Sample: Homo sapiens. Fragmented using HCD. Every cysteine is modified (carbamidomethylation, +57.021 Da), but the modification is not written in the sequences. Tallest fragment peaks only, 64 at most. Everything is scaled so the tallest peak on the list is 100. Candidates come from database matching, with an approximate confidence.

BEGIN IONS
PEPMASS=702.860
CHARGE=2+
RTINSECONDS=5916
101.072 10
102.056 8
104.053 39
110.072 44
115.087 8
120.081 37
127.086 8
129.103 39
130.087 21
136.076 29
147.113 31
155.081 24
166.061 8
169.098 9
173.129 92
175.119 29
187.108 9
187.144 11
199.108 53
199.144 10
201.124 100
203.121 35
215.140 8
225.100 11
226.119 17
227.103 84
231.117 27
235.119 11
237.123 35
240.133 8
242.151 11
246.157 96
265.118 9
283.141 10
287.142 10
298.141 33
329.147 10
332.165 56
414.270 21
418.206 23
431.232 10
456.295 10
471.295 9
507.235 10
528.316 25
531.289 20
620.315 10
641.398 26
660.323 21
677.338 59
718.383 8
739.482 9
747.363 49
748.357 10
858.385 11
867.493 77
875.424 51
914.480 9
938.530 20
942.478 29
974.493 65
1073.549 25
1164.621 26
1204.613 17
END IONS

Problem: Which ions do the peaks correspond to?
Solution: 175.12 y1+; 246.16 y2+; 418.21 y4+; 531.29 y5+; 747.36 y7+; 875.42 y8+; 974.49 y9+; 201.12 b2+; 332.17 b3+; 431.23 b4+; 173.13 a2+; 199.14 int. VV; 203.12 int. MV-CO; 231.12 int. MV; 101.07 immonium Q; 102.06 immonium E; 104.05 immonium M

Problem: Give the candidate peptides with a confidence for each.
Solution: SIMVVQSEIGDAR
Est. probability: 99%
Looks chimeric with: SHPQGLGPPAPEAPELGGPGLK, 3+, precursor 702.70. Ions: 147.11 y1+; 225.10 b2+; 414.27 y4+; 471.30 y5+; 507.24 b5+; 528.32 y6+; 620.32 b6+; 641.40 y7+; 677.34 b7+; 867.49 y9+; 938.53 y10+; 942.48 b10+; 1164.62 y12+